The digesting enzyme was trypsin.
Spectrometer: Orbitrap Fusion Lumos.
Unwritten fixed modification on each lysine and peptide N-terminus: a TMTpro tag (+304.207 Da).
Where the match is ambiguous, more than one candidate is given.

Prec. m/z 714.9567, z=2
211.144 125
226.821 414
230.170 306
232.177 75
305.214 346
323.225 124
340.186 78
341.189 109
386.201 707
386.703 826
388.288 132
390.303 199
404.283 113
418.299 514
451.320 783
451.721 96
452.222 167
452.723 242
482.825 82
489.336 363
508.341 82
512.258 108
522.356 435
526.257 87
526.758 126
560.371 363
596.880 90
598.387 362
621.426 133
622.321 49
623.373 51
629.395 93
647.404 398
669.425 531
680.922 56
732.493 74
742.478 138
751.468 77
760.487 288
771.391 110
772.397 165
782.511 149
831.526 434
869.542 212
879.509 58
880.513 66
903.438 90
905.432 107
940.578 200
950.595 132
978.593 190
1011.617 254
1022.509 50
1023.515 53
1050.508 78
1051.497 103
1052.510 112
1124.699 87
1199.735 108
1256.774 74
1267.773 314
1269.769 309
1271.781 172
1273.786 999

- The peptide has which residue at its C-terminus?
  The residue is lysine (K).

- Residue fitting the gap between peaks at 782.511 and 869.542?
  The step is 87.031; serine (S) has residue mass 87.032 and matches it.

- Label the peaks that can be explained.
  451.32,y_1
598.39,y_2
669.43,y_3
782.51,y_4
869.54,y_5
940.58,y_6
1011.62,y_7
418.30,b_1
489.34,b_2
560.37,b_3
647.40,b_4
760.49,b_5
831.53,b_6
978.59,b_7
629.40,b_4-H2O
742.48,b_5-H2O
390.30,a_1
732.49,a_5
950.60,a_7
305.21,cleaved tag

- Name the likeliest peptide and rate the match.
  LAASIAFK
Confidence in the match: confident, 99%

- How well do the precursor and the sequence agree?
  With a calculated m/z of 714.9571, the error comes to -0.6 ppm.

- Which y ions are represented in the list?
  y1, y2, y3, y4, y5, y6 and y7.

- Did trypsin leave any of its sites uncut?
  None were missed.

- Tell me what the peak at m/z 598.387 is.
  It is y_2 at m/z 598.387: the last 2 residues (FK), charge 1+.